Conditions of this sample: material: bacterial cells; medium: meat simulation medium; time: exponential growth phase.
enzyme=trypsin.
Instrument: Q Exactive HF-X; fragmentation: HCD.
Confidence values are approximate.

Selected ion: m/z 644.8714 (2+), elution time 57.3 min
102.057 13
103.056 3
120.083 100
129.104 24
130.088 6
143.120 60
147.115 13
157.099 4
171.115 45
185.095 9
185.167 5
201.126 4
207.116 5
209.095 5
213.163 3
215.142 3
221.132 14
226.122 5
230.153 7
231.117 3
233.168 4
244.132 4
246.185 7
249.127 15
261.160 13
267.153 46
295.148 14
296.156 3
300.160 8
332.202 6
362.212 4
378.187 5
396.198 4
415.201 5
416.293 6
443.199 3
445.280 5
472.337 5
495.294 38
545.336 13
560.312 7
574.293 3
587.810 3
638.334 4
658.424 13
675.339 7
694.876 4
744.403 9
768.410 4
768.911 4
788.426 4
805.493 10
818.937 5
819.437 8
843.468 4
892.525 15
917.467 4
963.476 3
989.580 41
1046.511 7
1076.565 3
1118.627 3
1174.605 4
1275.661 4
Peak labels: 147.115 (y1) | 246.185 (y2) | 416.293 (y4) | 545.336 (y5) | 658.424 (y6) | 805.493 (y7) | 892.525 (y8) | 989.580 (y9) | 495.294 (y9^2) | 1118.627 (y10) | 171.115 (b2) | 300.160 (b3) | 744.403 (b7) | 129.104 (y1-H2O) | 130.088 (y1-NH3) | 143.120 (a2) | 157.099 (internal PS-CO) | 185.095 (internal PS) | 574.293 (internal PSFIE) | 102.057 (E immonium) | 120.083 (F immonium)
Peptide: GLEPSFIEAVVK
Confidence: confident
Mods: none | Calculated mass: 1287.7075 Da | Mass error: +16.1 ppm | Explained intensity: 62% | Cleavages seen: 9 of 11 | Observed mass: 1287.728 Da